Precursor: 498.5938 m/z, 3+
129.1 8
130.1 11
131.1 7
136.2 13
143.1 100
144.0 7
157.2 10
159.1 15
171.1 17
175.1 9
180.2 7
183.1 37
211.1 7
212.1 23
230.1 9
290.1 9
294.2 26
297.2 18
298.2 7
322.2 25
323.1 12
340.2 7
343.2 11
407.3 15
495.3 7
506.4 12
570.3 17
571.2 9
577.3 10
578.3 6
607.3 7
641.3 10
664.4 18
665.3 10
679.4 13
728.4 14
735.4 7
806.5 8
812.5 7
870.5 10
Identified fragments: y2 (294.2), y3 (407.3), y4 (570.3), y5 (641.3), y6 (728.4), y8 (870.5), b2 (171.1), b6 (495.3), y1-H2O (129.1), y1-NH3 (130.1), b3-NH3 (211.1), a2 (143.1), immonium Y (136.2)
Candidate: GIGGPIEAASAYLM[Oxidation]K
Probability: 99%
PTMs: oxidation on M14 | Theoretical neutral mass: 1492.7596 Da | Error: +0.0 ppm | Bond coverage: 8 of 14 | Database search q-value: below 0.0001 | Taxon: Mycolicibacterium smegmatis | Stretches of unproven order: G1-I2, G3-I6, M14-K15

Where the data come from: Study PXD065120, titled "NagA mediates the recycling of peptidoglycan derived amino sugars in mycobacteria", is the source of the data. This one is from Mycolicibacterium smegmatis. Recorded for this sample: material: whole cells; medium: Middlebrook 7H9; time: mid-exponential phase (OD600 0.8); genotype: nagA deletion mutant. The peptides come from proteins digested with trypsin. Instrument: Orbitrap Fusion. Fragment m/z values are accurate only to about 0.5.